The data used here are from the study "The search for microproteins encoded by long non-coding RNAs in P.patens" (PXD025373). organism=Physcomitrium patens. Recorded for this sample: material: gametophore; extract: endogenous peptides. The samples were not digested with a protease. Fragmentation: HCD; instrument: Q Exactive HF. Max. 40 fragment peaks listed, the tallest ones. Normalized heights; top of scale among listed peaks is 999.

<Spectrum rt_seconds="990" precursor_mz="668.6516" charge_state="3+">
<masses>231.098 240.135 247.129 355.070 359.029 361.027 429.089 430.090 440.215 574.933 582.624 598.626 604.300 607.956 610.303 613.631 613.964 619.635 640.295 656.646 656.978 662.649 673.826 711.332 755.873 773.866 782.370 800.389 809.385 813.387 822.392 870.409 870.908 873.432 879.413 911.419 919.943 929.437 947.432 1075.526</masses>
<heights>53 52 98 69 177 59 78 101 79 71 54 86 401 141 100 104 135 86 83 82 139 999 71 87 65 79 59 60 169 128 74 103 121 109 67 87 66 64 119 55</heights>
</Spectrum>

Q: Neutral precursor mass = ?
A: The m/z less the proton mass (1.00728), all multiplied by 3, is 2002.933 Da.

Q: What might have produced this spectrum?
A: EEKAAEAAEKDDKIDNVE
Estimated probability: 99%

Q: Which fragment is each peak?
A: a2 at 231.098, y2 at 247.129, b4-H2O at 440.215, y16+++ at 582.624, b6-H2O at 640.295, p-H2O+++ at 662.649, y12++ at 673.826, b7-H2O at 711.332, b14-H2O++ at 755.873, y14++ at 773.866, b8-H2O at 782.370, y15++ at 809.385, b15-H2O++ at 813.387, b15++ at 822.392, b16-H2O++ at 870.409, b16-NH3++ at 870.908, y16++ at 873.432, b16++ at 879.413, b9-H2O at 911.419, b17-H2O++ at 919.943, y8 at 947.432, y9 at 1075.526